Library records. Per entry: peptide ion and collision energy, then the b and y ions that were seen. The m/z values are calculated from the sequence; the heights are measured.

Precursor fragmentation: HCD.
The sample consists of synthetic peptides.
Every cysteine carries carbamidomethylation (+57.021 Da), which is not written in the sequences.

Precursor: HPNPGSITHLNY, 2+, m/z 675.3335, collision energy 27
235.119, 100 b2
296.124, 17 y2
349.162, 14 b3
402.704, 7 b8^2
409.208, 10 y3
471.233, 97 b9^2
501.256, 10 y9^2
527.775, 66 b10^2
546.267, 24 y4
584.797, 72 b11^2
606.804, 55 y11^2
647.315, 17 y5
703.352, 10 b7
760.399, 3 y6
804.400, 38 b8
904.452, 10 y8
941.459, 24 b9
1001.505, 79 y9
1054.543, 10 b10
1115.548, 45 y10
1212.601, 24 y11

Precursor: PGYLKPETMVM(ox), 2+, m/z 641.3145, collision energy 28
155.081, 11 b2
166.053, 100 y1
265.122, 38 y2
318.145, 20 b3
431.229, 18 b4
509.257, 14 b9^2
558.792, 12 b10^2
559.324, 24 b5
723.305, 23 y6
785.419, 9 b7
851.400, 11 y7
886.467, 9 b8
964.484, 8 y8
1017.507, 39 b9
1116.576, 42 b10
1127.547, 7 y9
1184.569, 10 y10

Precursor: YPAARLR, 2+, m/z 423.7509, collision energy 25
175.119, 16 y1
261.123, 8 b2
288.203, 4 y2
293.693, 5 y5^2
332.160, 2 b3
342.219, 100 y6^2
515.341, 4 y4
559.299, 6 b5
586.378, 19 y5
672.383, 10 b6
683.431, 11 y6

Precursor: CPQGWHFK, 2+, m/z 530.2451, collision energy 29
147.113, 33 y1
258.091, 23 b2
294.181, 64 y2
383.658, 18 b6^2
386.149, 33 b3
401.703, 11 y6^2
431.240, 39 y3
450.230, 100 y7^2
457.192, 7 b7^2
617.319, 12 y4
629.250, 6 b5
674.341, 82 y5
766.309, 30 b6
802.399, 34 y6
899.452, 30 y7
913.377, 15 b7

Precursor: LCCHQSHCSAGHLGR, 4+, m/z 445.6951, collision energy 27
175.119, 4 y1
232.140, 12 y2
241.645, 8 y4^2
270.156, 4 y5^2
274.122, 12 b2
332.159, 4 y9^3
345.224, 26 y3
349.191, 5 y7^2
403.856, 3 y11^3
429.206, 15 y8^2
434.153, 1 b3
449.543, 23 y12^3
462.184, 3 b7^2
479.185, 6 b12^3
482.283, 5 y4
497.735, 9 y9^2
502.886, 77 y13^3
539.305, 13 y5
541.251, 13 y10^2
556.230, 100 y14^3
585.716, 2 b9^2
605.281, 7 y11^2
610.342, 9 y6
621.234, 1 b10^2
649.745, 12 b11^2
673.810, 11 y12^2
697.374, 14 y7
857.405, 10 y8

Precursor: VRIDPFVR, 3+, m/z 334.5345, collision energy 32
175.119, 61 y1
242.648, 5 b4^2
256.177, 44 b2
259.658, 9 y4^2
274.187, 82 y2
369.261, 10 b3
421.256, 71 y3
451.764, 2 y7^2
484.288, 100 b4
518.309, 44 y4
581.341, 18 b5